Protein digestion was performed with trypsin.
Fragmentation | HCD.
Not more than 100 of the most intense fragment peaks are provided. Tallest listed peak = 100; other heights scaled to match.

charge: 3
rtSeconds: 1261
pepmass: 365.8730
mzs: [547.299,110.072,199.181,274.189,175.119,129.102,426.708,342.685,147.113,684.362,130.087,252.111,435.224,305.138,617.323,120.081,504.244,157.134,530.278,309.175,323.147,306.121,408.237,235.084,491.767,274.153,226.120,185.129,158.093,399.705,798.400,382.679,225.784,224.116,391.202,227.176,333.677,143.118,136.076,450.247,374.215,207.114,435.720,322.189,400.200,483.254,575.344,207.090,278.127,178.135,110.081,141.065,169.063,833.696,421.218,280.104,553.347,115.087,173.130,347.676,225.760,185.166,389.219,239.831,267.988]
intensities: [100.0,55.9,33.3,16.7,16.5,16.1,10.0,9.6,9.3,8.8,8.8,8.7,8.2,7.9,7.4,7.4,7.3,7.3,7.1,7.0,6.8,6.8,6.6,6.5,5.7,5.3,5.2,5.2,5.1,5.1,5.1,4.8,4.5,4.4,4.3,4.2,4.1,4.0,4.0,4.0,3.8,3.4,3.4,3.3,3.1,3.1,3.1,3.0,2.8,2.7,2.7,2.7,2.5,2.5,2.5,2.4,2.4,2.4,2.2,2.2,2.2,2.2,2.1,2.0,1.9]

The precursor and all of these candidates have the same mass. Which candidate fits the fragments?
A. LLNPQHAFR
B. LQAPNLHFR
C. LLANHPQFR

Candidate C. b and y ions that find a matching peak: 6 for A, 3 for B and 12 for C.

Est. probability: 99%
Peak labels: [(110.072, "H immonium"), (120.081, "F immonium"), (157.134, "internal LA-CO"), (158.093, "y1-NH3"), (175.119, "y1"), (185.129, "internal LA"), (199.181, "a2"), (224.116, "internal NH-CO"), (226.120, "internal PQ"), (227.176, "b2"), (252.111, "internal NH"), (274.153, "y4^2"), (322.189, "y2"), (323.147, "internal ANH"), (342.685, "y5^2"), (399.705, "y6^2"), (426.708, "y7-NH3^2"), (435.224, "y7^2"), (450.247, "y3"), (483.254, "y8-NH3^2"), (491.767, "y8^2"), (530.278, "y4-NH3"), (547.299, "y4"), (684.362, "y5"), (798.400, "y6")]